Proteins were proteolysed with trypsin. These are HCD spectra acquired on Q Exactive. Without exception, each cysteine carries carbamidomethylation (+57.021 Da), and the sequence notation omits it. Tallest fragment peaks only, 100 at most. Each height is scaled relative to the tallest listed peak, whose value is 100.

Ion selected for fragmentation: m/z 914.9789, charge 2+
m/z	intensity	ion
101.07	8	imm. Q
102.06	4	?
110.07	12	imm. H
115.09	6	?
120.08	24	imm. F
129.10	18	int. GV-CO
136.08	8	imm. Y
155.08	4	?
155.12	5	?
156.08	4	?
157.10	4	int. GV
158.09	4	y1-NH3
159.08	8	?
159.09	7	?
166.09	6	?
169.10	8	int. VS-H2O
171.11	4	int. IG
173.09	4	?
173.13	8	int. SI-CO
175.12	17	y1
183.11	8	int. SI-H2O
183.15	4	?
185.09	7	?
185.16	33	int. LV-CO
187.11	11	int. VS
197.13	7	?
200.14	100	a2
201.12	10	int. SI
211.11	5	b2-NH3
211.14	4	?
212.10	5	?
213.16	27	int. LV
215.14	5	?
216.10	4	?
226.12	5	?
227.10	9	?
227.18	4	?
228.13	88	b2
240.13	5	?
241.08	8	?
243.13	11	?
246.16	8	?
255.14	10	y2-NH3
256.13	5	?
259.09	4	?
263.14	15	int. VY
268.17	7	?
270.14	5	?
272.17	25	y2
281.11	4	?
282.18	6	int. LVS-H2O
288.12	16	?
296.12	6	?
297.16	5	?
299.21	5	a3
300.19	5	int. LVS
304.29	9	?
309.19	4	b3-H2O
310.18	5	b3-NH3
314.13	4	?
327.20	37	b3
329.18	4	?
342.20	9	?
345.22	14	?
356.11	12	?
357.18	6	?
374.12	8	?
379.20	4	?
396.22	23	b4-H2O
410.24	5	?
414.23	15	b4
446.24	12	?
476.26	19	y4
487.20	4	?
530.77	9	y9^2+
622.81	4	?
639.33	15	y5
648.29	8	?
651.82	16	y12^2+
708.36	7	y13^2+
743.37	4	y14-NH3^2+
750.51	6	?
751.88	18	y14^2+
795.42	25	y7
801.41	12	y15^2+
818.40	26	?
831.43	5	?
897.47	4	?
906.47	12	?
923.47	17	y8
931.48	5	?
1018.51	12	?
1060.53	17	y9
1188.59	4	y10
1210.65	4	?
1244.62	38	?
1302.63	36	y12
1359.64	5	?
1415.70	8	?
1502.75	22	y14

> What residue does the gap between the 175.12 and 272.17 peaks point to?
The step is 97.05; proline (P) has residue mass 97.05 and matches it.

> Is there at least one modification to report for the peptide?
None.

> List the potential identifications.
NLVSIGGQHQGVYGFPR
Assignment confidence: confident, 99%